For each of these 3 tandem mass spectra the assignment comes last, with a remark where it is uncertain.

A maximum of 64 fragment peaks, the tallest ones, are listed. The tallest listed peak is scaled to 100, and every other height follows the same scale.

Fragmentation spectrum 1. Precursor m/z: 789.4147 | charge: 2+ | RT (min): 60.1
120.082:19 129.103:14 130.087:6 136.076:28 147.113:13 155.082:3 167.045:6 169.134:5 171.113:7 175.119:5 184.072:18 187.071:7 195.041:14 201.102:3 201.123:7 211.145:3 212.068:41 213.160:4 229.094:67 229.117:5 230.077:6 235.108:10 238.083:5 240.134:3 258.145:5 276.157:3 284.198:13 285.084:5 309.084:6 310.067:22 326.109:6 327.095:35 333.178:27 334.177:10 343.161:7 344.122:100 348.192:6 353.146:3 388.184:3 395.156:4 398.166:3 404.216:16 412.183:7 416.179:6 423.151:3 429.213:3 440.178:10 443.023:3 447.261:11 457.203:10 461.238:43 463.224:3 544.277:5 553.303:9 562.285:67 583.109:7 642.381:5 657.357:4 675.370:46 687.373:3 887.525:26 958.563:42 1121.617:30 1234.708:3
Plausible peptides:
1. NNDLYAVIITGAGEK (confidence 0.99)
Share of listed intensity explained: 82% | Bonds covered: 12 of 14 | Measured neutral mass: 1576.815 Da
Peak annotations:
129.103: y1-H2O
130.087: y1-NH3
136.076: imm Y
147.113: y1
171.113: internal-AV
187.071: internal-GE
201.102: a2
201.123: internal-DL-CO
212.068: b2-NH3
213.160: internal-VI
229.094: b2
229.117: internal-DL
230.077: internal-ND
235.108: internal-YA
258.145: y2-H2O
276.157: y2
284.198: internal-AVI
326.109: b3-H2O
327.095: b3-NH3
333.178: y3
334.177: internal-YAV
343.161: internal-NDL
344.122: b3
348.192: internal-LYA
404.216: y4
429.213: a4
440.178: b4-NH3
447.261: internal-LYAV
457.203: b4
461.238: y5
463.224: internal-DLYA
544.277: y6-H2O
562.285: y6
657.357: y7-H2O
675.370: y7
887.525: y9
958.563: y10
1121.617: y11
1234.708: y12

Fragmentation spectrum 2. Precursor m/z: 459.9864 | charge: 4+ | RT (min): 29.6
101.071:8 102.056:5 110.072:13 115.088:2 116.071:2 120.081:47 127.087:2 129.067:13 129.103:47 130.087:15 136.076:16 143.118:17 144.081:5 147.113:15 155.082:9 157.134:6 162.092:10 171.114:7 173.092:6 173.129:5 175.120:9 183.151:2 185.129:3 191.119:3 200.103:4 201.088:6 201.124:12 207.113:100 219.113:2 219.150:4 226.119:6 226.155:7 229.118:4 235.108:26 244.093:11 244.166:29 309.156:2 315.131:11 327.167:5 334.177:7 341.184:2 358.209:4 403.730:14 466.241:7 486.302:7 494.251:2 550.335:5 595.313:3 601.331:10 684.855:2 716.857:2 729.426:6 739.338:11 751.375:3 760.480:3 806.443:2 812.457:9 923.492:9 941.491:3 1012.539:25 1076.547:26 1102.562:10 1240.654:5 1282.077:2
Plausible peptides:
1. SFVAGADIAEM(ox)KDKNPK (confidence 0.99)
Share of listed intensity explained: 74% | Bonds covered: 11 of 16 | Measured neutral mass: 1835.916 Da
Peak annotations:
101.071: internal-AG-CO
102.056: imm E
120.081: imm F
129.067: internal-AG
129.103: y1-H2O
130.087: y1-NH3
143.118: internal-VA-CO
147.113: y1
157.134: internal-IA-CO
171.114: internal-VA
173.092: internal-AE-CO
185.129: internal-IA
200.103: internal-AGA
201.088: internal-AE
201.124: internal-DI-CO
207.113: a2
226.155: y2-H2O
229.118: internal-DI
235.108: b2
244.093: internal-GAD
244.166: y2
315.131: internal-AGAD
334.177: b3
341.184: y3-NH3
358.209: y3
486.302: y4
494.251: y8-H2O^2+
595.313: y10^2+
601.331: y5
684.855: y13-CH4SO^2+
716.857: y13^2+
729.426: y6
1012.539: y9-CH4SO
1076.547: y9
1240.654: y11-CH4SO

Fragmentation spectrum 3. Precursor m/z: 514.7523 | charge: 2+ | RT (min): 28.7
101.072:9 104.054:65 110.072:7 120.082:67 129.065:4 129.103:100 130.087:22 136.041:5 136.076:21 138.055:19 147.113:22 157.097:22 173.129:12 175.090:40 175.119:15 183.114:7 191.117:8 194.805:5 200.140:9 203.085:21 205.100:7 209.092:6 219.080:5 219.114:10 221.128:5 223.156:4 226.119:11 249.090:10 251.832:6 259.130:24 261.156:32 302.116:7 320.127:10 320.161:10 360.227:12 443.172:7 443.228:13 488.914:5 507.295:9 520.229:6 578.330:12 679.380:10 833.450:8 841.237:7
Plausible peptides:
1. MAM(ox)TAFVNK (confidence 0.80)
2. M(ox)AMTAFVNK (confidence 0.15)
Measured neutral mass: 1027.490 Da
Peak annotations (first sequence):
104.054: imm M
120.082: imm F
129.103: y1-H2O
130.087: y1-NH3
147.113: y1
175.090: a2
191.117: internal-AF-CO
203.085: b2
219.080: internal-AM(ox)
219.114: internal-AF
249.090: internal-M(ox)T
261.156: y2
302.116: internal-AM(ox)T-H2O
320.127: internal-AM(ox)T
320.161: internal-TAF
360.227: y3
507.295: y4
578.330: y5
679.380: y6
833.450: y8-CH4SO

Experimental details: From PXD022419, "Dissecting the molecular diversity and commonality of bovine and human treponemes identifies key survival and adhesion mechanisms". Protein digestion was performed with trypsin. Mass spectrometer used: Q Exactive.